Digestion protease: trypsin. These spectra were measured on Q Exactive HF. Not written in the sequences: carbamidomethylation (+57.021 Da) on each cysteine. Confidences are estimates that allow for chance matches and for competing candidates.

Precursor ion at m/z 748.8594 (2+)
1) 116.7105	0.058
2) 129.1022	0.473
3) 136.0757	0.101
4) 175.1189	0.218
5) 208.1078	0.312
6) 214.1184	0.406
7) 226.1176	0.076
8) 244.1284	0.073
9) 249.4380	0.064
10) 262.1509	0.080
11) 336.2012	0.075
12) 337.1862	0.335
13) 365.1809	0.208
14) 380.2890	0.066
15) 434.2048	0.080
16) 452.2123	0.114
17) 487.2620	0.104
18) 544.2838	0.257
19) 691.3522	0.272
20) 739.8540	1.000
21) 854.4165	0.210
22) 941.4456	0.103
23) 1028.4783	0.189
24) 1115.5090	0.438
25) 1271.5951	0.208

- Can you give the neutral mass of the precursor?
  (m/z − 1.00728) × 2 = 1495.704 Da.

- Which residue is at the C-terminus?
  R, that is, arginine.

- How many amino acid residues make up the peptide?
  The peptide has 15 residues.

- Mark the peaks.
    739.8540 precursor-H2O++
  1115.5090 y11
  208.1078 b2-H2O
  691.3522 y7
  544.2838 y6
  175.1189 y1
  854.4165 y8
  1271.5951 y13
  365.1809 b4-NH3
  1028.4783 y10
  452.2123 b5-NH3
  487.2620 y5
  941.4456 y9
  136.0757 Y immonium
  262.1509 y2
  226.1176 b2
  244.1284 GVS internal

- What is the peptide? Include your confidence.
  QPGVSSSYFGPGASR
Confidence: confident

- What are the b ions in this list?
  b2.

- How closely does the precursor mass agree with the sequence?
  The m/z should be 748.8601 in theory, so the error is -0.9 ppm.

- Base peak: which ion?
  It is precursor-H2O++ at m/z 739.8540: the whole peptide after loss of water.